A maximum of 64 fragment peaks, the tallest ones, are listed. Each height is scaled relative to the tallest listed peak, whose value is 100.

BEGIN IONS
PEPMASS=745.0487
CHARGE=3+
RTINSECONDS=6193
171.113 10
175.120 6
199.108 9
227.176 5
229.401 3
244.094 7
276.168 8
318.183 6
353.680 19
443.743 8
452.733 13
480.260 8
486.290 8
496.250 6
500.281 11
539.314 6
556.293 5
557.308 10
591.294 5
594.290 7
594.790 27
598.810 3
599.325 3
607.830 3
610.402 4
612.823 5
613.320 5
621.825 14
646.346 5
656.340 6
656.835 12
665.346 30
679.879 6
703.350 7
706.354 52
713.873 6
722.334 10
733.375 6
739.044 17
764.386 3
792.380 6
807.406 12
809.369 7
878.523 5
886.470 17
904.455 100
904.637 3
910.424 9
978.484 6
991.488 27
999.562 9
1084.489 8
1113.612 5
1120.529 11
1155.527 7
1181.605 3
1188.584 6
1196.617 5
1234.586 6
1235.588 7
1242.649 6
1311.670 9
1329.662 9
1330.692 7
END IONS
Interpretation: FPRKLEDINESPTPEGFTR (prob. 99%)
Molecular formula: C99H153N27O32; Intensity explained: 73%; Measured neutral mass: 2232.124 Da; Residues the ladder does not order: F1-D7, P14-E15, G16-F17
Ion assignments:
- y8, 904.455
- y6, 706.354
- b11^2+, 665.346
- y9, 991.488
- y6^2+, 353.680
- b7, 886.470
- prec-H2O^3+, 739.044
- b10^2+, 621.825
- y8^2+, 452.733
- b11-NH3^2+, 656.835
- y7, 807.406
- b8^2+, 500.281
- y10, 1120.529
- int(PT-CO), 171.113
- b9^2+, 557.308
- b11, 1329.662
- b11-H2O, 1311.670
- b8, 999.562
- int(PT), 199.108
- y2, 276.168
- y4, 480.260
- b7^2+, 443.743
- int(NE), 244.094
- y11 M+1, 1235.588
- b11-H2O^2+, 656.340
- b12^2+, 713.873
- b10, 1242.649
- y11, 1234.586
- y1, 175.120
- y9^2+, 496.250
- b9, 1113.612
- b10-NH3^2+, 613.320
- b10-H2O^2+, 612.823
- y5-H2O, 591.294
- b13^2+, 764.386

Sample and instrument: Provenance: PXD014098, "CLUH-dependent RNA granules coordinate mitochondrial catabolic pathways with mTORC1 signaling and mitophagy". The sample was taken from Mus musculus. The sample: material: primary hepatocytes; genotype: liver-specific Cluh knockout. The sample was digested using trypsin. Fragment spectra were generated by HCD and measured on Q Exactive.